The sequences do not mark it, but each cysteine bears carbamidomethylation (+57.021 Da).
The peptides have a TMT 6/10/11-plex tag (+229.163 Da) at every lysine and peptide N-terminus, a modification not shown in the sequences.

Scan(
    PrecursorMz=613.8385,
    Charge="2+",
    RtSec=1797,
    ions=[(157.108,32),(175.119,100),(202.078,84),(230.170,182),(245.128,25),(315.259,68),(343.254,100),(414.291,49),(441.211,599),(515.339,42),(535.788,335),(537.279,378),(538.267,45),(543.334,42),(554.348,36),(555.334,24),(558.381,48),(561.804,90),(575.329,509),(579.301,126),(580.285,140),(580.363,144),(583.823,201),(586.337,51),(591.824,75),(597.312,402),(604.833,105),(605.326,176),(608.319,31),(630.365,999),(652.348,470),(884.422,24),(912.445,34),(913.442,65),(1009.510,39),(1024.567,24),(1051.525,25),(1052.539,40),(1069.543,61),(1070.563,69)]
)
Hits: {"IATDPFVGR + a sodium ion in place of a proton (+21.982 Da) (site open)": "probable"}
Peak identities:
y5: 575.329
b4: 652.348
tag ion: 230.170
p-NH3^2+: 605.326
p-H2O^2+: 604.833
b1: 343.254
y1: 175.119
a1: 315.259
b2: 414.291
b3: 515.339
y1-H2O: 157.108
y8: 884.422

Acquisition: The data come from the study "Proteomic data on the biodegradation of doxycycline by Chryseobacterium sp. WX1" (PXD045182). The sample was sourced from Chryseobacterium sp. P567. Sample details: strain: WX1; material: cells; time: 24 h; medium: doxycycline degradation medium. Proteins were proteolysed with trypsin. Instrument and fragmentation method: Orbitrap Exploris 480, HCD.